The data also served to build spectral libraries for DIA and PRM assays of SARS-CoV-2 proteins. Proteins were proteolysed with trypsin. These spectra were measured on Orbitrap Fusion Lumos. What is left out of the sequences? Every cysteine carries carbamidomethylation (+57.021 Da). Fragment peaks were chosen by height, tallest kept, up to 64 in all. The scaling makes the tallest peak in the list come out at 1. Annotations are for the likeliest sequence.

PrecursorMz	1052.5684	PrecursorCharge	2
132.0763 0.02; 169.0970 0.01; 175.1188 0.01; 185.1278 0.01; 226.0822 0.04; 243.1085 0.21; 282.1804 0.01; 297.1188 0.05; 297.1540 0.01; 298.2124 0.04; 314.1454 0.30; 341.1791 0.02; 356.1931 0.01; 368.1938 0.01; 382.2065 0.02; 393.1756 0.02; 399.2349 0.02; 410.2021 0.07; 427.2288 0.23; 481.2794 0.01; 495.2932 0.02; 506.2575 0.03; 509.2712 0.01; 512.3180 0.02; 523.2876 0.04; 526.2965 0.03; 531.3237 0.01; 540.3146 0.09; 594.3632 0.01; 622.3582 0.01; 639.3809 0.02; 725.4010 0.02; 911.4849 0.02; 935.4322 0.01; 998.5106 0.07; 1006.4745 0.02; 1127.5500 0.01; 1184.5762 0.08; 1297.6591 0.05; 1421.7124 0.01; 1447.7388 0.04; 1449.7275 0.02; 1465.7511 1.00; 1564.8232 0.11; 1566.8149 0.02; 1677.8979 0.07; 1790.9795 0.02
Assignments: y1 (175.1188) | y5 (531.3237) | y7 (725.4010) | y8 (911.4849) | y9 (998.5106) | y10 (1127.5500) | y11 (1184.5762) | y12 (1297.6591) | y14 (1465.7511) | y15 (1564.8232) | y16 (1677.8979) | y17 (1790.9795) | b2 (243.1085) | b3 (314.1454) | b4 (427.2288) | b5 (540.3146) | b6 (639.3809) | y14-H2O (1447.7388) | b2-NH3 (226.0822) | b3-NH3 (297.1188) | b4-NH3 (410.2021) | b5-NH3 (523.2876) | b6-NH3 (622.3582) | a4 (399.2349) | a5 (512.3180) | PA internal (169.0970) | AL internal (185.1278) | PAL internal (282.1804) | ALL internal (298.2124)
Peptide: NQALLVPALGESWGHAATIR
Estimated probability: 99%
Modifications: none | Monoisotopic mass: 2103.1225 Da | Precursor error: -0.1 ppm | Matched intensity: 89% | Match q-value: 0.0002 | Precursor neutral mass: 2103.122 Da